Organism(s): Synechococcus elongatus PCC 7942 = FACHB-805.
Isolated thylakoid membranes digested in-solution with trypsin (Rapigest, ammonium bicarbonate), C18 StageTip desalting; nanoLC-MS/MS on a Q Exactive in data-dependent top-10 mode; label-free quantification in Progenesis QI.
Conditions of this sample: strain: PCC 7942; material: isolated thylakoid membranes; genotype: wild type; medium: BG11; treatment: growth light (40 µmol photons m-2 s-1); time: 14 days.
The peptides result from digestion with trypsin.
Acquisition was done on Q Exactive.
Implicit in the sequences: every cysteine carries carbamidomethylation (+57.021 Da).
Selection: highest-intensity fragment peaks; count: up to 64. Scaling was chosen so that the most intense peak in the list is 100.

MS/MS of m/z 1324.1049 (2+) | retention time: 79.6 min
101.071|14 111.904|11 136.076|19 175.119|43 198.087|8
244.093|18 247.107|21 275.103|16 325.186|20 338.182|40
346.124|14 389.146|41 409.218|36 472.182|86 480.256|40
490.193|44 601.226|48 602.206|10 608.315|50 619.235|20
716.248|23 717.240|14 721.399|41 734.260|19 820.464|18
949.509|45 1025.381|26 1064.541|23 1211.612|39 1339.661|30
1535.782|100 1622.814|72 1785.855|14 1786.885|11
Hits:
1. (pyro)-QYNTEDQYSPVQFDEVIQAAYR (prob. 0.99)
Modified residues: cyclisation to pyroglutamate on the N-terminus
Molecular formula: C118H167N29O41
Precursor mass error: +3.0 ppm
Explained intensity: 96%
Backbone bonds with an ion: 18 of 21
Protein: Phycobilisome rod-core linker polypeptide (Synpcc7942_2030, Q31LK9)
Measured neutral mass: 2646.195 Da
Stretches of unproven order: Q1-Y2, Q7-Y8, P10-V11
Labelled peaks:
101.071|14(imm(Q)) 111.904|11(unassigned) 136.076|19(imm(Y)) 175.119|43(y1+) 198.087|8(unassigned)
244.093|18(int. DQ) 247.107|21(a2+) 275.103|16(b2+) 325.186|20(int. PVQ) 338.182|40(y2+)
346.124|14(int. TED) 389.146|41(b3+) 409.218|36(y3+) 472.182|86(b4-H2O+) 480.256|40(y4+)
490.193|44(b4+) 601.226|48(b5-H2O+) 602.206|10(b5-NH3+) 608.315|50(y5+) 619.235|20(b5+)
716.248|23(b6-H2O+) 717.240|14(b6-NH3+) 721.399|41(y6+) 734.260|19(b6+) 820.464|18(y7+)
949.509|45(y8+) 1025.381|26(b8+) 1064.541|23(y9+) 1211.612|39(y10+) 1339.661|30(y11+)
1535.782|100(y13+) 1622.814|72(y14+) 1785.855|14(unassigned) 1786.885|11(unassigned)